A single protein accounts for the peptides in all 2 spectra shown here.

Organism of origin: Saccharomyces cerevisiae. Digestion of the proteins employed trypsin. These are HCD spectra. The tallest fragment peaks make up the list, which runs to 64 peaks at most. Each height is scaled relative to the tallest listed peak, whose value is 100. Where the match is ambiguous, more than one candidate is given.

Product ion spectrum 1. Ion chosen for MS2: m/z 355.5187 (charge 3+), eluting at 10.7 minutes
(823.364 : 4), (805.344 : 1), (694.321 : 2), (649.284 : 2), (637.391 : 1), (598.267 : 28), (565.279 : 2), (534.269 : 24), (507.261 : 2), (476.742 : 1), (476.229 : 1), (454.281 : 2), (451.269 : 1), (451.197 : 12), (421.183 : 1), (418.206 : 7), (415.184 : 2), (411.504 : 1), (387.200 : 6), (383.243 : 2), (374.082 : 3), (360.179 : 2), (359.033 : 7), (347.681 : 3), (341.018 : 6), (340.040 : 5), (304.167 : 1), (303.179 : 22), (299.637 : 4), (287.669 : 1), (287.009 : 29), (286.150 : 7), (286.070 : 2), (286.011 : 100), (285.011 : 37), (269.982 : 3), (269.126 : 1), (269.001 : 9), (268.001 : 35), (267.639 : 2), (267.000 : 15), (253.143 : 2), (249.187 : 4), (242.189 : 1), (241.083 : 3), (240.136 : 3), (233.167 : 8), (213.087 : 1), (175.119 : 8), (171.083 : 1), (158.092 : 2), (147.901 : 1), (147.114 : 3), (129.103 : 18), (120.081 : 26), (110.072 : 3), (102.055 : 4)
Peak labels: 102.055 immonium E | 120.081 immonium F | 158.092 y1-NH3 | 175.119 y1 | 242.189 b2 | 286.150 y2-NH3 | 303.179 y2 | 418.206 y3 | 476.229 y7++ | 565.279 y4 | 694.321 y5 | 805.344 y6-H2O | 823.364 y6
Leading candidate: LKEEFDQR
Estimated probability: 0.99

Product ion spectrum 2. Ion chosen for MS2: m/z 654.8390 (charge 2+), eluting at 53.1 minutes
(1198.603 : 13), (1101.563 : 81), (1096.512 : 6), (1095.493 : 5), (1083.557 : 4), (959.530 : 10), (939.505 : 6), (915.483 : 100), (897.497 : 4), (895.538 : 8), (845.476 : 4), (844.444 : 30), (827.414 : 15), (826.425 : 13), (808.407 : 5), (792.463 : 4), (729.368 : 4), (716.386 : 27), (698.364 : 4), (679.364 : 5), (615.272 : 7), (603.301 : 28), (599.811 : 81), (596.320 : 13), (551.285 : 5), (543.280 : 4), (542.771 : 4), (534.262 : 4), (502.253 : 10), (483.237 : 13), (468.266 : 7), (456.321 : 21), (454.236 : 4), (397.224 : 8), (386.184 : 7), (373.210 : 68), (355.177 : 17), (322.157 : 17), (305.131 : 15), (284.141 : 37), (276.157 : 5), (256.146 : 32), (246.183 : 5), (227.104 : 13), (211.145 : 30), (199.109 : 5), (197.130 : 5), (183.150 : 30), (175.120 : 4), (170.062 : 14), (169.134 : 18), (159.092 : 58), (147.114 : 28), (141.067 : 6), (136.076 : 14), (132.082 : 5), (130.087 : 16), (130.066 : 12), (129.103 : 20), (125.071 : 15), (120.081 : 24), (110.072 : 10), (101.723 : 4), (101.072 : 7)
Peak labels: 129.103 y1-H2O | 130.087 y1-NH3 | 136.076 immonium Y | 147.114 y1 | 159.092 immonium W | 246.183 y2 | 322.157 a2 | 456.321 y4 | 845.476 y7 | 959.530 y8
Leading candidate: WYNEM(ox)LPLVK
Estimated probability: 0.99

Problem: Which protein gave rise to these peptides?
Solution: DNA-directed RNA polymerase, mitochondrial (RPO41, P13433).

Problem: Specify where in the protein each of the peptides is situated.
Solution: WYNEMLPLVK (457-466), LKEEFDQR (1221-1228).

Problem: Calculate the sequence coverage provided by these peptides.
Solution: 18 of 1351 residues; coverage 1%.